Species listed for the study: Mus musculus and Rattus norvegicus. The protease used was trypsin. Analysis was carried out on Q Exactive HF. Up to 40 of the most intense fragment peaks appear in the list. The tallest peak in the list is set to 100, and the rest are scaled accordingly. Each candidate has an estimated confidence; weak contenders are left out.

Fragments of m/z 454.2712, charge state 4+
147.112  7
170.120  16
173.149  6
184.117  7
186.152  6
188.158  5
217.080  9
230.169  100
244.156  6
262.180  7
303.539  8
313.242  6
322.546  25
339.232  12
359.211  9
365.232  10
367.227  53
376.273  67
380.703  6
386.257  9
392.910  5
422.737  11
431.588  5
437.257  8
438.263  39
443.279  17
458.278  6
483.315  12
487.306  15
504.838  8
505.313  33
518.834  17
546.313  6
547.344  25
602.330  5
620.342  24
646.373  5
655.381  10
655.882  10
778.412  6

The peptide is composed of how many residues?
11 residues in total.

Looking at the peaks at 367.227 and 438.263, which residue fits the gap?
It works out to 71.036, which fits alanine (A) (residue mass 71.037).

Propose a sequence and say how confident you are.
[TMT6plex]-HALK[TMT6plex]GAGTDEK[TMT6plex]
How sure: very high, 99%
Competing matches: nothing close

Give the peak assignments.
376.27 → y1 +K[TMT6plex]
505.31 → y2 +E
620.34 → y3 +D
778.41 → y5 +GT
367.23 → b1 +[TMT6plex]-H
184.12 → b1^2
438.26 → b2 +A
303.54 → b4^3 +LK[TMT6plex]
483.32 → b5^2 +G
322.55 → b5^3
518.83 → b6^2 +A
547.34 → b7^2 +G
365.23 → b7^3
655.38 → b9^2 +TD
437.26 → b9^3
487.31 → y2-18
244.16 → y2-18^2
602.33 → y3-18
380.70 → y5-18^2
646.37 → b9-18^2
339.23 → a1
217.08 → int TD
230.17 → tag ion
655.88 → b9^2+i

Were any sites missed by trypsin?
1 found, after K4.

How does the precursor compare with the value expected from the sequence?
Error -6.0 ppm vs. calculated m/z 454.2739.